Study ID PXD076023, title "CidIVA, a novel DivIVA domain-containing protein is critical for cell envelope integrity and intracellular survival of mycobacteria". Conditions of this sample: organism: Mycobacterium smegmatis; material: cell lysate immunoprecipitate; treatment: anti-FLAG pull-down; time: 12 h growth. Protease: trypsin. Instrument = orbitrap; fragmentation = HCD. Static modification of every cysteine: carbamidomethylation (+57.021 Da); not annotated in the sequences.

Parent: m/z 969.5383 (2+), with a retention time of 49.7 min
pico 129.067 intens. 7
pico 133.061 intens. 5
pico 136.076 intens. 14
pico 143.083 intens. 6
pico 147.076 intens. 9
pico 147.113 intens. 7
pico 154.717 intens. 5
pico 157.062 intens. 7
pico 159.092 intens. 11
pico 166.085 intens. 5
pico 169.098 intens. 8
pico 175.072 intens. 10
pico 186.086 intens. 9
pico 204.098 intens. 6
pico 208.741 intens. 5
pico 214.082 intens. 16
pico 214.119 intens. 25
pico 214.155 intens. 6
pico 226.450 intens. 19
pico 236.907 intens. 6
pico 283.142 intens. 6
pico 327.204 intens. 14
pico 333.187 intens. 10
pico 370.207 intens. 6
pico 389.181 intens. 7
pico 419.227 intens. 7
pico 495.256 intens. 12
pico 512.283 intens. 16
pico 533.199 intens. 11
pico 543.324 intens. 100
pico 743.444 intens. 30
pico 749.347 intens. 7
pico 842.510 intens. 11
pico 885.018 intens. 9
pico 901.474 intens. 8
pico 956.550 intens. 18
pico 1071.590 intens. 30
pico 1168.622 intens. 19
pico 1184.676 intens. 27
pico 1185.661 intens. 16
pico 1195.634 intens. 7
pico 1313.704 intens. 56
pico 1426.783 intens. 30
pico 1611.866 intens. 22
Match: AAALGQIELDNVTVPLSAR (0.99)
PTMs: none; Formula: C84H144N24O28; Theoretical neutral mass: 1937.0582 Da; Share of listed intensity explained: 64%; Bond coverage: 12 of 18; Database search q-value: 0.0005; Order taken from the database: G5-Q6, T13-V14, P15-L16, S17-R19
Peak identities:
y3 +SAR 333.187
y5 +PL 543.324
y7 +TV 743.444
y8 +V 842.510
y9 +N 956.550
y10 +D 1071.590
y11 +L 1184.676
y12 +E 1313.704
y13 +I 1426.783
y15 +GQ 1611.866
b2 +AA 143.083
b3 +A 214.119
b4 +L 327.204
b6 +GQ 512.283
b12 1195.634
b6-NH3 495.256
int. GQ 186.086
int. ALGQ 370.207